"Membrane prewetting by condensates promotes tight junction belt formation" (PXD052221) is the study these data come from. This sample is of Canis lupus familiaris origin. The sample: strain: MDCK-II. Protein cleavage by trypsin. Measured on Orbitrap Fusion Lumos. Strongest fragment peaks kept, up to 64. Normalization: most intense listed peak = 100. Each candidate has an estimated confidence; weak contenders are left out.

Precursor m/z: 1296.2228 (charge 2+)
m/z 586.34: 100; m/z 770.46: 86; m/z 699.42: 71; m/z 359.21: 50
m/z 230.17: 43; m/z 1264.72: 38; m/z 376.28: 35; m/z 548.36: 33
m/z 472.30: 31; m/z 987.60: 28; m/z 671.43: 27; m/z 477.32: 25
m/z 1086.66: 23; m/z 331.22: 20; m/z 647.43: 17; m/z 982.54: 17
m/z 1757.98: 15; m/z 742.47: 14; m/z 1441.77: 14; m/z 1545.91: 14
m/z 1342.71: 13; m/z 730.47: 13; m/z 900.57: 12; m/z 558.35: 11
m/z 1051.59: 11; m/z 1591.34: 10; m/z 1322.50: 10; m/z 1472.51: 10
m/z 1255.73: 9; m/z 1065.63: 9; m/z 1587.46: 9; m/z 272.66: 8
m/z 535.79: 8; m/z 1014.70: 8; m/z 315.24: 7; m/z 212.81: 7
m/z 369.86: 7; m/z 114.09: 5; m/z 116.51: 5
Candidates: {"[+229.1629]-EINLAPDSSSVVVSGLM[+15.9949]VATK[+229.1629]": "99%"}
PTMs: a TMT 6/10/11-plex tag on the N-terminus, oxidation on M17 and a TMT 6/10/11-plex tag on K21
Chemical formula: C107[13C]8H197N25[15N]2O37S
Explained intensity: 80%
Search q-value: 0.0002
Measured neutral mass: 2590.431 Da
Order not fixed by the main ion series: P6-D7, S8-V11, V13-M17
Marked peaks:
m/z 586.34: 100 (b3); m/z 770.46: 86 (b5); m/z 699.42: 71 (b4); m/z 359.21: 50 (b1)
m/z 230.17: 43 (intact tag); m/z 1264.72: 38 (n/a); m/z 376.28: 35 (y1); m/z 548.36: 33 (y3)
m/z 472.30: 31 (b2); m/z 987.60: 28 (y8-CH4SO); m/z 671.43: 27 (a4); m/z 477.32: 25 (y2)
m/z 1086.66: 23 (y9-CH4SO); m/z 331.22: 20 (a1); m/z 647.43: 17 (y4); m/z 982.54: 17 (b7)
m/z 1757.98: 15 (y16-CH4SO); m/z 742.47: 14 (a5); m/z 1441.77: 14 (b12); m/z 1545.91: 14 (n/a)
m/z 1342.71: 13 (b11); m/z 730.47: 13 (y5-CH4SO); m/z 900.57: 12 (y7-CH4SO); m/z 558.35: 11 (a3)
m/z 1051.59: 11 (n/a); m/z 1591.34: 10 (n/a); m/z 1322.50: 10 (n/a); m/z 1472.51: 10 (n/a)
m/z 1255.73: 9 (n/a); m/z 1065.63: 9 (n/a); m/z 1587.46: 9 (n/a); m/z 272.66: 8 (n/a)
m/z 535.79: 8 (n/a); m/z 1014.70: 8 (n/a); m/z 315.24: 7 (n/a); m/z 212.81: 7 (n/a)
m/z 369.86: 7 (n/a); m/z 114.09: 5 (n/a); m/z 116.51: 5 (n/a)